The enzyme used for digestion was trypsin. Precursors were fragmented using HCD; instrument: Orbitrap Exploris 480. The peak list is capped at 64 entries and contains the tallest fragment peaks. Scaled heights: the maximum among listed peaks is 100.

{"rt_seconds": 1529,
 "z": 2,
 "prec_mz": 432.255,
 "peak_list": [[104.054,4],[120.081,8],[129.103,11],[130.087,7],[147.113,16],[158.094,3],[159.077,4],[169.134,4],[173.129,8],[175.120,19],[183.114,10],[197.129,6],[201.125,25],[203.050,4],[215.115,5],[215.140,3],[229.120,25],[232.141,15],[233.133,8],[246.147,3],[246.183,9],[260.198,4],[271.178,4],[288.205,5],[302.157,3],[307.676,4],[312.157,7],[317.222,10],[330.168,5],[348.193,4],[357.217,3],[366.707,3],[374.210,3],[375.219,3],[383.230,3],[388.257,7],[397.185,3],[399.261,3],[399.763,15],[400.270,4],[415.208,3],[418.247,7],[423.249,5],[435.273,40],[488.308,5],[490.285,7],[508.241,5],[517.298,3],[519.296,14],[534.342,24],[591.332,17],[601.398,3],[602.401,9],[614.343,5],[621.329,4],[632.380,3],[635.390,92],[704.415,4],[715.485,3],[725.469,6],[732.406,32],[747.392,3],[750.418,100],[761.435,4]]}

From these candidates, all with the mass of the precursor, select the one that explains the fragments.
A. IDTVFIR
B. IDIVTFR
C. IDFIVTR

The answer is A. Counting the matched b and y ions gives 8 for A, 4 for B and 4 for C.

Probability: 0.99
Fragment ions: 120.081 is immonium F | 158.094 is y1-NH3 | 175.120 is y1 | 201.125 is a2 | 229.120 is b2 | 271.178 is y2-NH3 | 288.205 is y2 | 312.157 is b3-H2O | 330.168 is b3 | 348.193 is internal TVF | 366.707 is y6-H2O++ | 418.247 is y3-NH3 | 423.249 is precursor-H2O++ | 435.273 is y3 | 534.342 is y4 | 635.390 is y5 | 732.406 is y6-H2O | 750.418 is y6
Probably co-isolated: TGLTALMR (2+), giving 159.077 is b2 | 490.285 is y4 | 591.332 is y5 | 704.415 is y6 | 761.435 is y7